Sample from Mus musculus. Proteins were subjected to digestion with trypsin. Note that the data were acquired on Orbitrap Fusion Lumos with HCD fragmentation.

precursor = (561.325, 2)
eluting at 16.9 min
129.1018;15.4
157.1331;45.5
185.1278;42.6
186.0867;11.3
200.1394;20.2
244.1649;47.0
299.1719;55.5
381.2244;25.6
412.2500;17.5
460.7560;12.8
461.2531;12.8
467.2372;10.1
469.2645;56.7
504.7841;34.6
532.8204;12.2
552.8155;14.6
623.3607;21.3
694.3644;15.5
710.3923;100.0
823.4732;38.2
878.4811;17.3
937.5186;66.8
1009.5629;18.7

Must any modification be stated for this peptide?
Yes, specifically a diglycine remnant of ubiquitin on K6.

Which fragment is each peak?
y5 = 710.3923 | y7 = 937.5186 | y7^2 = 469.2645 | b3 = 299.1719 | y2 = 244.1649 | a2 = 157.1331 | b2 = 185.1278 | y6 = 823.4732 | y8^2 = 504.7841 | y3 = 381.2244 | y4 = 623.3607 | b4 = 412.2500 | b7 = 878.4811 | y1-18 = 129.1018 | parent-17^2 = 552.8155 | y7-17^2 isotope = 461.2531 | y7-17^2 = 460.7560 | internal AN = 186.0867 | internal SK[+114.0429]H = 467.2372

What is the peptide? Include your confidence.
  LANLSK[+114.0429]HPK: high

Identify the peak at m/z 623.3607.
m/z 623.3607 = y4; the last 4 residues (KHPK), charge 1+.

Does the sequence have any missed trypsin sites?
Missed cleavages: none.